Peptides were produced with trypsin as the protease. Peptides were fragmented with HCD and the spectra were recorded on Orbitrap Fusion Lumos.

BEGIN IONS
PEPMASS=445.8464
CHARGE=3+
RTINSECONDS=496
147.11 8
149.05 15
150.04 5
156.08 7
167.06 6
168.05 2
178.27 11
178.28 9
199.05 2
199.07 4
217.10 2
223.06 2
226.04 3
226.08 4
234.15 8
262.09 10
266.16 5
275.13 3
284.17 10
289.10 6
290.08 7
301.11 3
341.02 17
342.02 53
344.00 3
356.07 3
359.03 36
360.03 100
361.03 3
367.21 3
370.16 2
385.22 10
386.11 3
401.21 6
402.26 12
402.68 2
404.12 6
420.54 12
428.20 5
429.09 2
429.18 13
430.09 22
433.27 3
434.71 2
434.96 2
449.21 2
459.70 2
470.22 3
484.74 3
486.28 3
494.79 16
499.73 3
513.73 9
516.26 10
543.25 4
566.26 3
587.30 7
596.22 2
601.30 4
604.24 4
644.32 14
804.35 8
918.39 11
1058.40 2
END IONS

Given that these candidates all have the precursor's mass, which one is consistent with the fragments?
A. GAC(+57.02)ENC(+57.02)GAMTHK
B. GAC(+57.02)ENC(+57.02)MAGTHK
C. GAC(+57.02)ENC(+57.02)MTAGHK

Select A (GAC(+57.02)ENC(+57.02)GAMTHK).

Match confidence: near certain
Peak annotations: 147.11 (y1), 284.17 (y2), 385.22 (y3), 516.26 (y4), 587.30 (y5), 644.32 (y6), 804.35 (y7), 402.68 (y7^2), 918.39 (y8), 459.70 (y8^2), 604.24 (y10^2), 289.10 (b3), 266.16 (y2-H2O), 367.21 (y3-H2O)